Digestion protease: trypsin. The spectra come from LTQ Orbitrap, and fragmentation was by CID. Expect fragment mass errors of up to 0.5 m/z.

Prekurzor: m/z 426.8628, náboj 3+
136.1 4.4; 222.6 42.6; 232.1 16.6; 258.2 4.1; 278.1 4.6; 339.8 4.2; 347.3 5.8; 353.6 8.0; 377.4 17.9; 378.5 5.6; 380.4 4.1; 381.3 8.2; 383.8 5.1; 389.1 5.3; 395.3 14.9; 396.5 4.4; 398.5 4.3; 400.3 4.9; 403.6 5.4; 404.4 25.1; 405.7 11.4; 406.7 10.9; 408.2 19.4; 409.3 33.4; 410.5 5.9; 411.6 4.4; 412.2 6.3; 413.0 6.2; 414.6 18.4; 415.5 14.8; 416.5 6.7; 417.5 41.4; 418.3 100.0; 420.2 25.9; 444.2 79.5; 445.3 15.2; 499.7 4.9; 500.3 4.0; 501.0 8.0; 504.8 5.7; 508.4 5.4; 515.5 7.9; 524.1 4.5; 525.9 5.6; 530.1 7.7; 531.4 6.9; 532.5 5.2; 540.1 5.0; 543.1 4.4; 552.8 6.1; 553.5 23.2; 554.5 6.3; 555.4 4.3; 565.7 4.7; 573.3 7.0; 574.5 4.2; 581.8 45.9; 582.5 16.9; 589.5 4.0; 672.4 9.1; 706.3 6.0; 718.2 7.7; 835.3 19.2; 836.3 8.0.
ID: YDRGDVEPDGR, 90%
Modified residues: none; Formula: C52H79N17O21; Precursor error: +2.3 ppm; Explained intensity: 41%; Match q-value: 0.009; Order not fixed by the main ion series: Y1-D5
Fragment ions: y4++ 222.6; y2 232.1; y3 347.3; b7-H2O++ 409.3; b7++ 418.3; y4 444.2; y4 iso1 445.3; b10++ 552.8; y5 573.3; y6 672.4; b6 706.3; b7 835.3; b7 iso1 836.3